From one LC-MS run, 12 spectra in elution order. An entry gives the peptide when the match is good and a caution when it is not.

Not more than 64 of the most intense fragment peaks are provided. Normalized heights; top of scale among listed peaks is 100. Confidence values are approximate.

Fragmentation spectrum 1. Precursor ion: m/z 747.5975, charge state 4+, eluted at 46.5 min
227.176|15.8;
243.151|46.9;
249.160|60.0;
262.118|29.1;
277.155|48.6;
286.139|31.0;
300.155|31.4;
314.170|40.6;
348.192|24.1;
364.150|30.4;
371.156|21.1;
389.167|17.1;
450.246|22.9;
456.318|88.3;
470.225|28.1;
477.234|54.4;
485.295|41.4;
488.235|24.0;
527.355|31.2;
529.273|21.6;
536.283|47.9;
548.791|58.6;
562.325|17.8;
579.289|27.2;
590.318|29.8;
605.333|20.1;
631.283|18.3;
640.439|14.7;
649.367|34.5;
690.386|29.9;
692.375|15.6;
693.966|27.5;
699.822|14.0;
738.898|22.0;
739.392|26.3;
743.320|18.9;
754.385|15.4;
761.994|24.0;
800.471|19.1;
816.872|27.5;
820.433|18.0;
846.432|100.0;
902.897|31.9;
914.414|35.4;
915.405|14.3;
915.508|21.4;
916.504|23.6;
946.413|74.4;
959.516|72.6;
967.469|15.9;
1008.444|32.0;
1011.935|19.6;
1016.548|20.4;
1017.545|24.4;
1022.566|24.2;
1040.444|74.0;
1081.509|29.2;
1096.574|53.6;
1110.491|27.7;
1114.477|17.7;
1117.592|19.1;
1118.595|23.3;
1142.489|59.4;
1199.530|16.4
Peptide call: IYAELIGFGMSGDAYHM[+15.9949]TAPNMDGPRR selected as M+1
Reliability: about even, 60%
Close rivals: IYAELIGFGMSGDAYHMTAPNM[+15.9949]DGPRR selected as M+1 (less likely, 35%)
Protein: 3-oxoacyl-[acyl-carrier-protein] synthase 2 (fabF, Q0K8M3)
Matched peaks, taking the likeliest candidate:
243.151,y4²⁺
249.160,a2
262.118,internal GFG
277.155,b2
314.170,internal AEL
348.192,b3
364.150,internal YAE
477.234,b4
485.295,y4
562.325,a5
590.318,b5
693.966,y19³⁺
699.822,y12²⁺
761.994,y21³⁺
816.872,y14²⁺
902.897,y16²⁺
914.414,y17-CH4SO²⁺
946.413,y17²⁺
1008.444,y19-CH4SO²⁺
1011.935,y18²⁺
1040.444,y19²⁺
1110.491,y21-CH4SO²⁺
1142.489,y21²⁺

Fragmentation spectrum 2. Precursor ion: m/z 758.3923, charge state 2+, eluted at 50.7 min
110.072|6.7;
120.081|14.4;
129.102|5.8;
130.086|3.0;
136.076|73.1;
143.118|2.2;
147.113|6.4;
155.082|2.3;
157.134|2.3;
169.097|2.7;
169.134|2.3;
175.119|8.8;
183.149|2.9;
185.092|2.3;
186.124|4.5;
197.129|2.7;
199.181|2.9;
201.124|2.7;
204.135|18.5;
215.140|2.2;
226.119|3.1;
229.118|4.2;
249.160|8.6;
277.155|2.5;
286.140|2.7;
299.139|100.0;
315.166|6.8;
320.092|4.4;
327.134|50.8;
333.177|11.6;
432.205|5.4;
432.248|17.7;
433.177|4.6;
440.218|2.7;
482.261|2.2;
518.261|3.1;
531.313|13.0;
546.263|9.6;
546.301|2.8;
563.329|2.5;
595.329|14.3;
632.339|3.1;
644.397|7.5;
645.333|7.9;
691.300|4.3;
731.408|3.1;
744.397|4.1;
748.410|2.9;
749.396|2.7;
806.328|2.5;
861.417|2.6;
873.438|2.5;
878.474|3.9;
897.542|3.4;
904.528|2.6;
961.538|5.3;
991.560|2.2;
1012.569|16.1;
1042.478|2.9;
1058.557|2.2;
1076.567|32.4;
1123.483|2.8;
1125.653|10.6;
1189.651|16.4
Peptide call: YYLN[+0.9840]GM[+15.9949]LLVVEGK
Reliability: almost certain, 99%
PTMs: deamidation on N4 and oxidation on M6
Bond coverage: 9 of 12
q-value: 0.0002
Protein: Beta sliding clamp (dnaN, Q0KFR7)
Matched peaks:
129.102,y1-H2O
130.086,y1-NH3
136.076,immonium Y
147.113,y1
186.124,y2-H2O
201.124,internal LN[+0.9840]-CO
204.135,y2
229.118,internal LN[+0.9840]
249.160,internal YL-CO
277.155,internal YL
286.140,internal LN[+0.9840]G
299.139,a2
315.166,y3-H2O
320.092,internal N[+0.9840]GM[+15.9949]
327.134,b2
333.177,y3
432.248,y4
433.177,internal LN[+0.9840]GM[+15.9949]
440.218,b3
531.313,y5
563.329,y11-CH4SO²⁺
595.329,y11²⁺
644.397,y6
897.542,y9-CH4SO
961.538,y9
1012.569,y10-CH4SO
1058.557,y10-H2O
1076.567,y10
1125.653,y11-CH4SO
1189.651,y11

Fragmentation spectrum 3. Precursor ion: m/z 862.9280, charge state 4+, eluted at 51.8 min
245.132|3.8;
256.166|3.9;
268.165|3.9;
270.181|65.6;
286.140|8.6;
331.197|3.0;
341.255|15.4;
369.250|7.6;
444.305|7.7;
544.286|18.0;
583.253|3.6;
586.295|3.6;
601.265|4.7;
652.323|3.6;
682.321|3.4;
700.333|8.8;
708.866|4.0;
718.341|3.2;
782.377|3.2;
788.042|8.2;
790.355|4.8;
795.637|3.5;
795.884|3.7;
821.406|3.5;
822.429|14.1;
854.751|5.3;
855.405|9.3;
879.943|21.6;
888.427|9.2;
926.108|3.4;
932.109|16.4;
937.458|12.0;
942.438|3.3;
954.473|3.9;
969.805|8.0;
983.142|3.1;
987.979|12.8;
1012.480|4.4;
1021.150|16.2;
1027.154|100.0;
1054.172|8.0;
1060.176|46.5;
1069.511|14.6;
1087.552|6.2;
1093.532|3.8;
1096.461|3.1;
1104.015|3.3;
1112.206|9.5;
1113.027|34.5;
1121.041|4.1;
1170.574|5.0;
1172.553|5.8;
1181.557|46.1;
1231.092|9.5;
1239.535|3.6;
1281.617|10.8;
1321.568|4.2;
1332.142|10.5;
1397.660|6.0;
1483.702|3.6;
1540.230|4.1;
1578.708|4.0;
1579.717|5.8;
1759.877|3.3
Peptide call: LGVVNGLMTTVHSYTN[+0.9840]DQVLTDVYHEDLRR selected as M+2
Reliability: highly likely, 90%
PTMs: deamidation on N16
Bond coverage: 18 of 29
Protein: Glyceraldehyde-3-phosphate dehydrogenase, plasmid (cbbGP, P50322)
Matched peaks:
245.132,internal LM
256.166,internal GVV
270.181,b3
341.255,a4
369.250,b4
444.305,y3
544.286,y8²⁺
652.323,y10²⁺
708.866,y11²⁺
788.042,y19³⁺
822.429,y13²⁺
854.751,y21³⁺
879.943,y14²⁺
888.427,y22³⁺
932.109,y23³⁺
937.458,y15²⁺
969.805,y24³⁺
987.979,y16²⁺
1069.511,y17²⁺
1104.015,y18-H2O²⁺
1113.027,y18²⁺
1172.553,y19-H2O²⁺
1181.557,y19²⁺
1231.092,y20²⁺
1281.617,y21²⁺
1332.142,y22²⁺
1397.660,y23²⁺

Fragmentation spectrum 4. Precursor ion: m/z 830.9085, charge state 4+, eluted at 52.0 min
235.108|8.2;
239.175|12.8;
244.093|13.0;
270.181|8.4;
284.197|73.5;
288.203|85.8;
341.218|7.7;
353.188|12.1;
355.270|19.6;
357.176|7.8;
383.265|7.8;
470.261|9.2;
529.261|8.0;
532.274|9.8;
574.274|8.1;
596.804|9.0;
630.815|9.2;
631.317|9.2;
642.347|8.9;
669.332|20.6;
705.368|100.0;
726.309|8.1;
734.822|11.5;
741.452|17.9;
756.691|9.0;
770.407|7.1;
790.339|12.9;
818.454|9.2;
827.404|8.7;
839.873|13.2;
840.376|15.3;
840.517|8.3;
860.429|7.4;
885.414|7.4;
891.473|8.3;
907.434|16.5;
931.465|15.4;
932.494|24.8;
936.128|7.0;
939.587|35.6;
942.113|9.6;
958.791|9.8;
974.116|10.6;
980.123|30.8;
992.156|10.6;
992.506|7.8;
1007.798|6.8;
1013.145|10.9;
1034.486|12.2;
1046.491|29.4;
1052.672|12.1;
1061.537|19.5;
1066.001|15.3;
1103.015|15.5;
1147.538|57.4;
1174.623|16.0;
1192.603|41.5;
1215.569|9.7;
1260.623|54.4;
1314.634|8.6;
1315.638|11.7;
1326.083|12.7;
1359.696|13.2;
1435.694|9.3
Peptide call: LGLVN[+0.9840]GLM[+15.9949]TTVHSYTNDQVLTDVYHEDLR
Reliability: highly likely, 90%
PTMs: deamidation on N5 and oxidation on M8
Bond coverage: 12 of 28
Protein: Glyceraldehyde-3-phosphate dehydrogenase, chromosomal (cbbGC, P50321)
Matched peaks:
244.093,internal DQ
270.181,internal GLV
284.197,b3
288.203,y2
341.218,internal QVL
355.270,a4
383.265,b4
532.274,y4
574.274,y9²⁺
630.815,y10²⁺
631.317,y10²⁺ iso1
669.332,y5
931.465,y7
980.123,y25³⁺
1013.145,y26³⁺
1034.486,y17²⁺
1046.491,y8
1103.015,y18²⁺
1147.538,y9
1260.623,y10
1359.696,y11

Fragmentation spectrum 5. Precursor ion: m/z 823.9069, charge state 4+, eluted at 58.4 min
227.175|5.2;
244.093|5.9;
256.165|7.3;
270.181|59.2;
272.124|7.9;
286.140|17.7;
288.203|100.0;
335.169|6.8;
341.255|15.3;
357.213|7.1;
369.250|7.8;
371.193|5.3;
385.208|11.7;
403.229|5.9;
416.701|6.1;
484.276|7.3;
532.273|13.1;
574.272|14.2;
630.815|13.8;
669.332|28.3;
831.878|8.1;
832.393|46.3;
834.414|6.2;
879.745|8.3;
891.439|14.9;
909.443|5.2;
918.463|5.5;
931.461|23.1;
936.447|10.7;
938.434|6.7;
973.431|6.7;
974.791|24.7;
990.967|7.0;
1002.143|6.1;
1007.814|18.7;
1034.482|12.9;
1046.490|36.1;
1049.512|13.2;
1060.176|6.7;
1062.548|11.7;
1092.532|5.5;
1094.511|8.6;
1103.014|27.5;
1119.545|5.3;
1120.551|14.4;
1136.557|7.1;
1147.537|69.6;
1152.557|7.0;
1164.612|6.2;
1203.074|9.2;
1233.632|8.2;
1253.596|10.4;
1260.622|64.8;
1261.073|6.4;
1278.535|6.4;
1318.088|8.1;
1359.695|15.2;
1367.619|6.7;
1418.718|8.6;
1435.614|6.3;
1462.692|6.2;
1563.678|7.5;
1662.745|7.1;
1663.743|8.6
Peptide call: LGVVN[+0.9840]GLMTTVHSYTNDQVLTDVYHEDLR selected as M+2
Reliability: highly likely, 90%
PTMs: deamidation on N5
Bond coverage: 21 of 28
Protein: Glyceraldehyde-3-phosphate dehydrogenase, plasmid (cbbGP, P50322)
Matched peaks:
244.093,internal DQ
256.165,internal GVV
270.181,b3
272.124,internal VN[+0.9840]G
286.140,internal N[+0.9840]GL
288.203,y2
335.169,y5²⁺
341.255,a4
369.250,b4
371.193,internal GVVN[+0.9840]
385.208,internal VN[+0.9840]GL
403.229,y3
416.701,y6²⁺
484.276,b5
532.273,y4
574.272,y9²⁺
630.815,y10²⁺
669.332,y5
832.393,y6
879.745,y22³⁺
909.443,y15²⁺
931.461,y7
936.447,y24³⁺
974.791,y25³⁺
990.967,y16²⁺
1007.814,y26³⁺
1034.482,y17²⁺
1046.490,y8
1094.511,y18-NH3²⁺
1103.014,y18²⁺
1147.537,y9
1152.557,y19²⁺
1203.074,y20²⁺
1253.596,y21²⁺
1260.622,y10
1359.695,y11

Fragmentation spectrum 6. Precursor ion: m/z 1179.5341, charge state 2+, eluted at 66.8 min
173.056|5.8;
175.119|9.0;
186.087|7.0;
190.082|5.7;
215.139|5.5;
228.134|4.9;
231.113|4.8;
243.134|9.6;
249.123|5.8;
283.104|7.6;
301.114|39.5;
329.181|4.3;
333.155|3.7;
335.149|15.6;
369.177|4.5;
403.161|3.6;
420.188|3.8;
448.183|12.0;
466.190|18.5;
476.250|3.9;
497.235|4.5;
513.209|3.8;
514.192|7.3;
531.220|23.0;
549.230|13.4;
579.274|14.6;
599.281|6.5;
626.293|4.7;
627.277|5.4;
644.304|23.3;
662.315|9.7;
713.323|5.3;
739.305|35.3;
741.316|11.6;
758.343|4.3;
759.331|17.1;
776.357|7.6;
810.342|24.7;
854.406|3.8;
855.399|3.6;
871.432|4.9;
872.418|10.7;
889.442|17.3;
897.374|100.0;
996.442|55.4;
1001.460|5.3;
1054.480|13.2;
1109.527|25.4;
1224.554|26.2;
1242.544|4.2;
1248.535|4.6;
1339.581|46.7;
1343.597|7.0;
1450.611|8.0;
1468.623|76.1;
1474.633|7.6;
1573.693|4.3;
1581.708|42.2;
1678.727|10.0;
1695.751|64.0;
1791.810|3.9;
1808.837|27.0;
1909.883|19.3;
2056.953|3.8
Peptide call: DGQFTLNLEDDIVSAC[+57.0215]LMC[+57.0215]R selected as M+1
Reliability: almost certain, 99%
PTMs: carbamidomethylation on C16 and carbamidomethylation on C19
Bond coverage: 18 of 19
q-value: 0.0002
Protein: NAD(P) transhydrogenase subunit alpha part 1 (pntAa3, Q0K718)
Matched peaks:
173.056,b2
175.119,y1
186.087,internal GQ
215.139,internal TL
228.134,internal LN
231.113,internal FT-H2O
243.134,internal LE
249.123,internal FT
283.104,b3-H2O
301.114,b3
329.181,internal TLN
333.155,internal GQF
335.149,y2
420.188,a4
448.183,b4
466.190,y3
476.250,internal FTLN
531.220,b5-H2O
549.230,b5
579.274,y4
644.304,b6-H2O
662.315,b6
739.305,y5
758.343,b7-H2O
759.331,b7-NH3
776.357,b7
810.342,y6
871.432,b8-H2O
872.418,b8-NH3
889.442,b8
897.374,y7
996.442,y8
1001.460,b9-NH3
1109.527,y9
1224.554,y10
1248.535,b11
1339.581,y11
1450.611,y12-H2O
1468.623,y12
1581.708,y13
1678.727,y14-NH3
1695.751,y14
1791.810,y15-NH3
1808.837,y15
1909.883,y16
2056.953,y17

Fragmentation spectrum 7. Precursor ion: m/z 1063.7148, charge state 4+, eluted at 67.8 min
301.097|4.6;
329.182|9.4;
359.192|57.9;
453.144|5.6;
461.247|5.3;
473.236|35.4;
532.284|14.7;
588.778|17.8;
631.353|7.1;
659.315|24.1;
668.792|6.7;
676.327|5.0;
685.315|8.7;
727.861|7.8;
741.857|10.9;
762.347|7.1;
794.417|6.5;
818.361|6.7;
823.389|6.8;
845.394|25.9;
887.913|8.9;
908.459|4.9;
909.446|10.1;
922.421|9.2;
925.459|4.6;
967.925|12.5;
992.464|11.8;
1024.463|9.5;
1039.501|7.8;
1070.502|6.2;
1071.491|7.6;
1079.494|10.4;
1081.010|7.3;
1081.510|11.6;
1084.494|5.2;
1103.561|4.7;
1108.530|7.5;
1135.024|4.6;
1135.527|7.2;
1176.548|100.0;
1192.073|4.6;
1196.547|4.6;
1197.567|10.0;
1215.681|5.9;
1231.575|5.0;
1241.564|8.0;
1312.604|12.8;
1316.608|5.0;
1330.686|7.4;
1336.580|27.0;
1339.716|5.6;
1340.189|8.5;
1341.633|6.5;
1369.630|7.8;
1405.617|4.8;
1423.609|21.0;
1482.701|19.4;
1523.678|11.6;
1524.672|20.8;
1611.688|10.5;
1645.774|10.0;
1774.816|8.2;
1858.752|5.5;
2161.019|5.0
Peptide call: LQSPEERDELDGLYEC[+57.0215]ILC[+57.0215]ASC[+57.0215]STSC[+57.0215]PSFWWNPDK selected as M+2
Reliability: almost certain, 99%
PTMs: carbamidomethylation on C16, carbamidomethylation on C19, carbamidomethylation on C22 and carbamidomethylation on C26
Bond coverage: 22 of 34
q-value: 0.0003
Protein: Succinate dehydrogenase iron-sulfur subunit (sdhB, Q0K8G0)
Matched peaks:
329.182,b3
359.192,y3
453.144,internal YEC[+57.0215]
473.236,y4
588.778,y9²⁺
659.315,y5
668.792,y10²⁺
685.315,b12²⁺
741.857,b13²⁺
818.361,internal PSFWWN
823.389,b14²⁺
845.394,y6
887.913,b15²⁺
967.925,b16²⁺
992.464,y7
1024.463,b17²⁺
1079.494,y8
1081.010,b18²⁺
1081.510,b18²⁺ iso1
1084.494,b9
1176.548,y9
1196.547,b20²⁺
1197.567,b10
1312.604,b11
1336.580,y10
1341.633,a12
1369.630,b12
1423.609,y11
1482.701,b13
1611.688,y13
1645.774,b14
1774.816,b15
1858.752,y15
2161.019,b18

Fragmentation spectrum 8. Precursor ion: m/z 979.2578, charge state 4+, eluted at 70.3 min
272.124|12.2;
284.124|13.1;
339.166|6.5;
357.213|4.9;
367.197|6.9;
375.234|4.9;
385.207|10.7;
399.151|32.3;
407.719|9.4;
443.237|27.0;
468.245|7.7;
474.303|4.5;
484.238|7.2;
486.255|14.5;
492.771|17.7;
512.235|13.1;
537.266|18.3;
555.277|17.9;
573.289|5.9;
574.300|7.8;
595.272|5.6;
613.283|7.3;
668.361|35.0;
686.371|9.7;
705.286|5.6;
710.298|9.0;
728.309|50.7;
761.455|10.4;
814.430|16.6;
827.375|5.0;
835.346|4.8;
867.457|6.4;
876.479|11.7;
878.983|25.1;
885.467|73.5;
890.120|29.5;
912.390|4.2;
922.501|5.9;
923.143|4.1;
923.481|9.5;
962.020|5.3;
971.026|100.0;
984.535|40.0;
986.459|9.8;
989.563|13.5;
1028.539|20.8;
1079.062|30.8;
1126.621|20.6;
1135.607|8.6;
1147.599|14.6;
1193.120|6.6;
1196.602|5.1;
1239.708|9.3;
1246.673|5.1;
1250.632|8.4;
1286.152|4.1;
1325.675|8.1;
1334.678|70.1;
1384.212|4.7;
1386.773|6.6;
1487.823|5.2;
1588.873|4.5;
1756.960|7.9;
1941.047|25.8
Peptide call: [+26.0157]-TGSITSIQAVYVPADDLTDPSPATTFLHLDSTVVLSR
Reliability: more likely than not, 75%
Matched peaks:
272.124,b3
284.124,internal PAD
357.213,a4
367.197,b4-H2O
375.234,y3
385.207,b4
399.151,internal PADD
468.245,b5-H2O
474.303,y4
486.255,b5
512.235,internal PADDL
555.277,b6-H2O
573.289,b6
613.283,internal PADDLT
668.361,b7-H2O
686.371,b7
761.455,y7
814.430,b8
867.457,b9-H2O
876.479,y8
878.983,y16²⁺
885.467,b9
890.120,y25³⁺
922.501,y17²⁺
923.143,y26³⁺
923.481,y26³⁺ iso1
962.020,y18-H2O²⁺
971.026,y18²⁺
984.535,b10
989.563,y9
1028.539,y19²⁺
1079.062,y20²⁺
1126.621,y10
1135.607,y21²⁺
1147.599,b11
1193.120,y22²⁺
1239.708,y11
1246.673,b12
1250.632,y23²⁺
1286.152,y24²⁺
1325.675,y25-H2O²⁺
1334.678,y25²⁺
1384.212,y26²⁺
1386.773,y12
1487.823,y13
1588.873,y14
1756.960,y16
1941.047,y18

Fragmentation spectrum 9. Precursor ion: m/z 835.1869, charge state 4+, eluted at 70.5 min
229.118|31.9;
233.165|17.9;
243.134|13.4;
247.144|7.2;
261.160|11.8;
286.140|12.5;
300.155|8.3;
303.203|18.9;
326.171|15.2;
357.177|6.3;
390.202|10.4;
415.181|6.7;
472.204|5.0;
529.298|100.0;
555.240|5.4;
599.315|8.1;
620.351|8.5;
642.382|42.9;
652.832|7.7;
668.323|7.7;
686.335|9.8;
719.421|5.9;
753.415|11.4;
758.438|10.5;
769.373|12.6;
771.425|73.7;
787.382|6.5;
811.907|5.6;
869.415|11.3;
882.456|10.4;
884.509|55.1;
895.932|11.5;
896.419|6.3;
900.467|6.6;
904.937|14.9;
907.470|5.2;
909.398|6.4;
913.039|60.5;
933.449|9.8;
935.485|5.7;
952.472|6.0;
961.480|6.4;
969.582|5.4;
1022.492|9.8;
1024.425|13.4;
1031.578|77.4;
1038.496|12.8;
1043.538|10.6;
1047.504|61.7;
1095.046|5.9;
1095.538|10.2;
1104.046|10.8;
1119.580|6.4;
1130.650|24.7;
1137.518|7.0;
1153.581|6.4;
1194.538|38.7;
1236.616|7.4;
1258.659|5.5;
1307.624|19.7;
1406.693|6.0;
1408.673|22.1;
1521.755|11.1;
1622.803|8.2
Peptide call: VEADGTLTIGITDHAQDALGDIVFLELPEVGK selected as M+1
Reliability: almost certain, 99%
PTMs: none
Bond coverage: 19 of 31
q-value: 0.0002
Protein: Glycine cleavage system H protein (gcvH, Q0K5P4)
Matched peaks:
229.118,b2
233.165,internal FL-CO
243.134,internal LE
247.144,internal VF
261.160,internal FL
286.140,internal LGD
300.155,b3
303.203,y3
326.171,internal PEV
357.177,internal DALG
390.202,internal FLE
415.181,b4
472.204,b5
529.298,y5
555.240,b6-H2O
642.382,y6
668.323,b7-H2O
686.335,b7
753.415,y7-H2O
769.373,b8-H2O
771.425,y7
787.382,b8
811.907,b16²⁺
869.415,b17²⁺
882.456,b9-H2O
884.509,y8
895.932,b18-H2O²⁺
896.419,b18-NH3²⁺
900.467,b9
904.937,b18²⁺
952.472,b19-H2O²⁺
961.480,b19²⁺
1031.578,y9
1038.496,b21-H2O²⁺
1047.504,b21²⁺
1095.046,b22-H2O²⁺
1095.538,b22-NH3²⁺
1104.046,b22²⁺
1130.650,y10
1153.581,b23²⁺
1622.803,b16

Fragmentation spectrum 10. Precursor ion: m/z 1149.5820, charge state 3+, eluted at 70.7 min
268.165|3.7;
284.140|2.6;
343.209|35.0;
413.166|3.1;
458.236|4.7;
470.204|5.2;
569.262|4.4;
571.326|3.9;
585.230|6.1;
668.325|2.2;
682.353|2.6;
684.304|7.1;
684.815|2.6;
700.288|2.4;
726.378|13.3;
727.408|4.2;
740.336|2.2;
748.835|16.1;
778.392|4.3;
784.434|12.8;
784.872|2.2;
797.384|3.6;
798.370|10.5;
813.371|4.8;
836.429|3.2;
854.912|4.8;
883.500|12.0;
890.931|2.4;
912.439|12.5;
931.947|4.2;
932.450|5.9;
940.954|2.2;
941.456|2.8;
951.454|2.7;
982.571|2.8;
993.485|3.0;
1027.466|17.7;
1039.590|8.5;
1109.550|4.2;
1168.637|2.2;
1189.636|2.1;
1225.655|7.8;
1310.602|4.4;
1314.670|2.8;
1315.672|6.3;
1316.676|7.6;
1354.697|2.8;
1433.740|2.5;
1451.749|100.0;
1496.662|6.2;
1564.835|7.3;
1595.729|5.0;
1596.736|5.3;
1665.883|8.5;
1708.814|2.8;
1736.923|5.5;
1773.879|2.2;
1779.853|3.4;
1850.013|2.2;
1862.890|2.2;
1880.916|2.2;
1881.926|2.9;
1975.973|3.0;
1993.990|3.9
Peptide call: TWGHSMLVDPWGEVLATLPEGEGVVGGVIDPAR selected as M+2
Reliability: almost certain, 99%
PTMs: none
Bond coverage: 21 of 32
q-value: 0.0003
Protein: Carbon-nitrogen hydrolase family protein (nit, Q0KCK5)
Matched peaks:
284.140,internal PW
343.209,y3
413.166,internal PEGE
458.236,y4
470.204,internal PWGE
682.353,internal PWGEVL
700.288,b6
726.378,y15²⁺
727.408,y7
748.835,b13²⁺
784.434,y8
798.370,b14²⁺
813.371,b7
854.912,b15²⁺
883.500,y9
912.439,b8
931.947,b17-H2O²⁺
932.450,b17-H2O²⁺ iso1
940.954,b17²⁺
941.456,b17²⁺ iso1
982.571,y10
1027.466,b9
1039.590,y11
1168.637,y12
1225.655,y13
1310.602,b11
1316.676,y26²⁺
1354.697,y14
1433.740,y15-H2O
1451.749,y15
1496.662,b13
1564.835,y16
1595.729,b14
1596.736,b14 iso1
1665.883,y17
1708.814,b15
1736.923,y18
1779.853,b16
1850.013,y19
1862.890,b17-H2O
1880.916,b17
1881.926,b17 iso1
1975.973,b18-H2O
1993.990,b18

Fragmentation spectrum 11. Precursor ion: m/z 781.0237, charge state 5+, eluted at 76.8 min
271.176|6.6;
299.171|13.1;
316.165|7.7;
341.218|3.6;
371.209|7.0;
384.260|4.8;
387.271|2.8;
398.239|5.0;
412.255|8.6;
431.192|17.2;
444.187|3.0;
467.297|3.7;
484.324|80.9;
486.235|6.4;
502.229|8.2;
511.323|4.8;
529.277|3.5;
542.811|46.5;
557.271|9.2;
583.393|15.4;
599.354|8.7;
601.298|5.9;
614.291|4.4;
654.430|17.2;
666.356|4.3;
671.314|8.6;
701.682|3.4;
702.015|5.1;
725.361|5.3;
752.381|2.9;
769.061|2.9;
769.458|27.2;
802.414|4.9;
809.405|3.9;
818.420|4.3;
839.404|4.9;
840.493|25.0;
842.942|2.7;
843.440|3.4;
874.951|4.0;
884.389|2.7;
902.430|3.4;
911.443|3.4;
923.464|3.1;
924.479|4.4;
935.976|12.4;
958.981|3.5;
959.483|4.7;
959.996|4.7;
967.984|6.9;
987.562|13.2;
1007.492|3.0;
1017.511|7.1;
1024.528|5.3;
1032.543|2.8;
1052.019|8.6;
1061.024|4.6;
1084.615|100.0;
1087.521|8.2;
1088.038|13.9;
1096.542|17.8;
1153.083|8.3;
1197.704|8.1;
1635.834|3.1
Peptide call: AWLDAGGPAPALVAGHSLGEYSALVAAGVIPFADAVPLVR selected as M+2
Reliability: almost certain, 99%
PTMs: none
Bond coverage: 22 of 39
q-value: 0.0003
Protein: Malonyl CoA-acyl carrier protein transacylase (fabD, Q0K8M0)
Matched peaks:
299.171,internal VAAG
316.165,internal PFA
341.218,internal LVAG
371.209,b3
387.271,y3
431.192,internal PFAD
467.297,y4-NH3
484.324,y4
486.235,b4
502.229,internal PFADA
529.277,a5
542.811,y10²⁺
557.271,b5
583.393,y5
599.354,y11²⁺
601.298,internal PFADAV
614.291,b6
654.430,y6
671.314,b7
769.458,y7
839.404,b9
840.493,y8
842.942,b18²⁺
843.440,b18²⁺ iso1
935.976,b20²⁺
987.562,y9
1007.492,b11
1017.511,b21²⁺
1052.019,b22-H2O²⁺
1061.024,b22²⁺
1084.615,y10
1096.542,b23²⁺
1153.083,b24²⁺
1197.704,y11

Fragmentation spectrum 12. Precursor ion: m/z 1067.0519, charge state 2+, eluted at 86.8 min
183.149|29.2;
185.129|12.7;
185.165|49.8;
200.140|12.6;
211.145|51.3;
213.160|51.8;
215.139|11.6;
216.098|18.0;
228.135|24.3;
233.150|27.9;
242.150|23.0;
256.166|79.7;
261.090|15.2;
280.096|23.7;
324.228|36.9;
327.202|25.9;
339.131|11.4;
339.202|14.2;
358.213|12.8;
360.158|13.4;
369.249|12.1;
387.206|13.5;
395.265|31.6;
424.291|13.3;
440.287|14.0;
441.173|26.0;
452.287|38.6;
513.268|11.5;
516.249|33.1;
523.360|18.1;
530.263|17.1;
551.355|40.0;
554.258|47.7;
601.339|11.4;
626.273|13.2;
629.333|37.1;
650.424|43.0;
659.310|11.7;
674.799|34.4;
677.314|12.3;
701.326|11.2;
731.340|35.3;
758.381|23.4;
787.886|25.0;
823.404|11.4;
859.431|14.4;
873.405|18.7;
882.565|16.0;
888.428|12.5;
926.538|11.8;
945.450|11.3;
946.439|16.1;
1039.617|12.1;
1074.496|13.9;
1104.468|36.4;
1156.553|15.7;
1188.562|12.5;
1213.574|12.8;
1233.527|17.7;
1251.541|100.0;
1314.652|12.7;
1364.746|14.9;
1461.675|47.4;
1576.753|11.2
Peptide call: GVVMELEDC[+57.0215]AFPLLAGVVIT
Reliability: almost certain, 99%
PTMs: carbamidomethylation on C9
Bond coverage: 10 of 19
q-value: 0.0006
Protein: Malate dehydrogenase (mdh, Q0K8F5)
Peptide ends: one end was not made by the enzyme
Matched peaks:
215.139,y2-H2O
228.135,internal AGV
233.150,y2
242.150,internal LAG
256.166,b3
324.228,internal PLL
327.202,internal AGVV
358.213,internal FPL
360.158,internal VME
369.249,internal GVVI
387.206,b4
395.265,internal PLLA
452.287,internal PLLAG
516.249,b5
551.355,internal PLLAGV
601.339,a6
629.333,b6
758.381,b7
873.405,b8
882.565,y9
1104.468,b10
1233.527,b11-H2O
1251.541,b11
1461.675,b13

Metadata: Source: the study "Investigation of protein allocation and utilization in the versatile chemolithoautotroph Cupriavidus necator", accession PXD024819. The analysed material came from Cupriavidus necator H16. Experimental condition: strain: H16 (DSM 428); genome: GCA_000009285.2; material: whole cells; setting: chemostat steady state; medium: minimal medium, ammonium limitation (fructose carbon source); dilution rate: 0.25 per hour. The protease used was trypsin. Instrument: Q Exactive HF (fragmentation by HCD).